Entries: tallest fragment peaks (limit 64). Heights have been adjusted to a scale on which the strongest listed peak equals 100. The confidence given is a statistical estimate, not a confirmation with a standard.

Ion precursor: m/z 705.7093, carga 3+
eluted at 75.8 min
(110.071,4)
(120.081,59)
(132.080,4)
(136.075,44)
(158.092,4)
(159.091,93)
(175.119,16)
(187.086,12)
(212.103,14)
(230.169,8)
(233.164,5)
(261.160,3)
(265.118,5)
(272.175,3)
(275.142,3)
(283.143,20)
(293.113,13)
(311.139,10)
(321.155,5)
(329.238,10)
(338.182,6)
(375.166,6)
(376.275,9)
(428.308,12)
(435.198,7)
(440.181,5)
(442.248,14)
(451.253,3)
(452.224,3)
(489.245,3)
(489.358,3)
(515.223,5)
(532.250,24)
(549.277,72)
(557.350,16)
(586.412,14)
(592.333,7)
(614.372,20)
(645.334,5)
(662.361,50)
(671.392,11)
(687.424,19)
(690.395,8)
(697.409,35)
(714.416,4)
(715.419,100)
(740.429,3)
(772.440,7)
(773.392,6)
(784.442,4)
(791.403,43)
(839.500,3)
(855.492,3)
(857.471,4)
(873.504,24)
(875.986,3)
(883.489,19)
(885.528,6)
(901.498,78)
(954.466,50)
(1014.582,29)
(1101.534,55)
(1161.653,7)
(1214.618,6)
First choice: [+229.1629]-VVEGTWIFYELPNYR [confident, 99%]
Modified residues: a TMT 6/10/11-plex tag on the N-terminus
Calculated mass: 2114.1040 Da
Error: +1.0 ppm
Bond coverage: 14 of 14
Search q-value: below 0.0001
Measured neutral mass: 2114.106 Da
Order taken from the database: none
Assignments: F immonium 120.081, Y immonium 136.075, y1-17 158.092, W immonium 159.091, y1 175.119, PN internal 212.103, tag ion 230.169, IF-28 internal 233.164, IF internal 261.160, YE-28 internal 265.118, y4^2+ 275.142, FY-28 internal 283.143, YE internal 293.113, FY internal 311.139, y2-17 321.155, b1 329.238, y2 338.182, PNY internal 375.166, b2 428.308, y3-17 435.198, FYE internal 440.181, y3 452.224, y4-17 532.250, y4 549.277, b3 557.350, b4 614.372, y5-17 645.334, y5 662.361, a5 687.424, b5-18 697.409, b5 715.419, y6-18 773.392, y6 791.403, a6 873.504, b6-18 883.489, b6 901.498, y7 954.466, b7 1014.582, y8 1101.534, b8 1161.653, y9 1214.618

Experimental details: The sample comes from Mus musculus. Proteolytic enzyme: trypsin. Instrument: Orbitrap Exploris 240 (fragmentation by HCD).